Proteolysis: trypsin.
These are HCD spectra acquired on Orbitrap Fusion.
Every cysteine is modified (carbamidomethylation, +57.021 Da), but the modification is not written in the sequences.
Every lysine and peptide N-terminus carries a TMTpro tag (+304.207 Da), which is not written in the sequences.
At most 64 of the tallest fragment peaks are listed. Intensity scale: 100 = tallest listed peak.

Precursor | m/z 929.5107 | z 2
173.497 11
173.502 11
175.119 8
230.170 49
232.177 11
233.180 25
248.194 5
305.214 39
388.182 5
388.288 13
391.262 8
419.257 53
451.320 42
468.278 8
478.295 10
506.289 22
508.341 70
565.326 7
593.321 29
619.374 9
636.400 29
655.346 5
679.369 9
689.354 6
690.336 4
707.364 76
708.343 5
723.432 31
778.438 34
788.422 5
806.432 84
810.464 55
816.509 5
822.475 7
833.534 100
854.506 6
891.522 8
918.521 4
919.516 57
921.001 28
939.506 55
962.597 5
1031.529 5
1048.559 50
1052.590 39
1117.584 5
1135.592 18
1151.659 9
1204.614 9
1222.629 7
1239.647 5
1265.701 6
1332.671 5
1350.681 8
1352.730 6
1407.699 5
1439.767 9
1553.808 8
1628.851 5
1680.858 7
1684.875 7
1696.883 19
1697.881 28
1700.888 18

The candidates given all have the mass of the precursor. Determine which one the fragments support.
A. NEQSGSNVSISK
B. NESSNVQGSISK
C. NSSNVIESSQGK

Answer: C, NSSNVIESSQGK.

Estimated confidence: 0.99
Peak identities:
ion	m/z
b5	806.432
b4	707.364
y2	508.341
b6	919.516
y6	939.506
y5	810.464
b1	419.257
b7	1048.559
y1	451.320
y7	1052.590
whole tag	305.214
a5	778.438
y4	723.432
b3	593.321
y3	636.400
p-NH3++	921.001
b2	506.289
b8	1135.592
a2	478.295
y11	1439.767
y3-NH3	619.374
y8	1151.659
a4	679.369
b9-H2O	1204.614
a6	891.522
b10	1350.681
a1	391.262
b9	1222.629
a3	565.326
b4-H2O	689.354
y10	1352.730
y9	1265.701
b10-H2O	1332.671
b7-NH3	1031.529
b11	1407.699
b8-H2O	1117.584
b5-H2O	788.422
SSNV internal	388.182
b4-NH3	690.336